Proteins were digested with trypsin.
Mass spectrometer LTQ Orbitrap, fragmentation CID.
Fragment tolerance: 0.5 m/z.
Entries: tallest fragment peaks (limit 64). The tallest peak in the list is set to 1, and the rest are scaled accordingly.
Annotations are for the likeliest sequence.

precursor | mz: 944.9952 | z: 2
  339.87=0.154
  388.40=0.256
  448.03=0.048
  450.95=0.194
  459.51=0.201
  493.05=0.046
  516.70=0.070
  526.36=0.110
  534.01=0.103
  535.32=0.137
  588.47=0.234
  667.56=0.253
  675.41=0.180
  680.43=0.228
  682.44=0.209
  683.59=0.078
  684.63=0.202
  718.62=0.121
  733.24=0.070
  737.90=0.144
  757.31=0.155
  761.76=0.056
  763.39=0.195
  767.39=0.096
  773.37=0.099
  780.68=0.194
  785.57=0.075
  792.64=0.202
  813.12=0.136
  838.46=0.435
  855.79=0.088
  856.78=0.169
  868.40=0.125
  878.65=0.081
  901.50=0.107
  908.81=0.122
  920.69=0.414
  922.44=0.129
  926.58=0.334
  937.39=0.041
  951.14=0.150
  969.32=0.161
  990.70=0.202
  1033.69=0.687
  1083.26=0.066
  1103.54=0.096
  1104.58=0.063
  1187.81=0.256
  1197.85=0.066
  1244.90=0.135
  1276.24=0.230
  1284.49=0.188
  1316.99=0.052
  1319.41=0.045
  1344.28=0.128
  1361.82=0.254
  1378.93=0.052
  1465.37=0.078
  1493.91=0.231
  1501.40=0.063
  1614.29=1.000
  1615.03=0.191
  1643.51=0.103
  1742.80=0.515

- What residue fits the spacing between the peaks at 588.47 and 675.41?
  Difference 86.94, in line with serine (S) (residue mass 87.03).

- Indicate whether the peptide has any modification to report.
  No, none to report.

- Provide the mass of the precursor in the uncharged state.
  The value is 1887.976 Da, the product of (m/z − 1.00728) and 2.

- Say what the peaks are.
  * 388.40 = y3 +IQK
* 459.51 = y4 +A
* 588.47 = y5 +E
* 675.41 = y6 +S
* 920.69 = y8 +NM
* 1033.69 = y9 +L
* 1361.82 = y13
* 737.90 = y14(2+) +I
* 684.63 = b7
* 785.57 = b8 +T
* 856.78 = b9 +A
* 1615.03 = b16
* 1742.80 = b17 +Q
* 1187.81 = y11-H2O
* 767.39 = b8-H2O
* 838.46 = b9-H2O
* 1197.85 = b12-NH3

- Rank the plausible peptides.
  DGIEIVGTALNMSEAIQK
Confidence in the match: very strong, 99%

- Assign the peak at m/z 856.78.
  The peak at m/z 856.78 is assigned to b9, which represents the first 9 residues (DGIEIVGTA), charge 1+.

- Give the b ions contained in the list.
  b7, b8, b9, b16 and b17.

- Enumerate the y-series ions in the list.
  y3, y4, y5, y6, y8, y9, y13 and y14.

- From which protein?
  Stage 0 sporulation protein A homolog (LNN31_10470, A0ABY6H9Q1, Acetobacterium wieringae), residues 26 to 43; number of other genes with the same peptide: 2.